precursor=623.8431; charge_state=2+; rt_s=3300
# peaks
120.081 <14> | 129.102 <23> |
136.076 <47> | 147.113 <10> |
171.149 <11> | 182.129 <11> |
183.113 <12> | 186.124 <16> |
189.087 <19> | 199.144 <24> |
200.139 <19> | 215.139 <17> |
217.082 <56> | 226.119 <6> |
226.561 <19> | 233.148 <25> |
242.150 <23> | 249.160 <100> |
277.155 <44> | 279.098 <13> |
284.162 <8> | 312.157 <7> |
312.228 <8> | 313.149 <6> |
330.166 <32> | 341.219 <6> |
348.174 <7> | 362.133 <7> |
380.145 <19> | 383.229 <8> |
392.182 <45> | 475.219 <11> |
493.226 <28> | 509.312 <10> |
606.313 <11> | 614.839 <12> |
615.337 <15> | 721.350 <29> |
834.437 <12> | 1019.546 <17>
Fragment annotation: 147.11 -> y_1, 721.35 -> y_6, 834.44 -> y_7, 1019.55 -> y_9, 129.10 -> y_1-H2O, 277.16 -> y_2-NH3, 509.31 -> b_5-NH3, 200.14 -> a_2, 614.84 -> prec-H2O++, 615.34 -> prec-NH3++, 120.08 -> imm(F)
Call: QVGKLPDNTFK
Match probability: 0.80
Close rivals: none

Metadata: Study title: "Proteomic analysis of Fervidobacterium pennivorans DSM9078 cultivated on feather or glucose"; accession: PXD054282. The sample derives from Fervidobacterium pennivorans DSM 9078. Conditions of this sample: strain: DSM 9078; genome: CP003260. The digest was prepared with trypsin. Analysis was carried out on Orbitrap Exploris 480.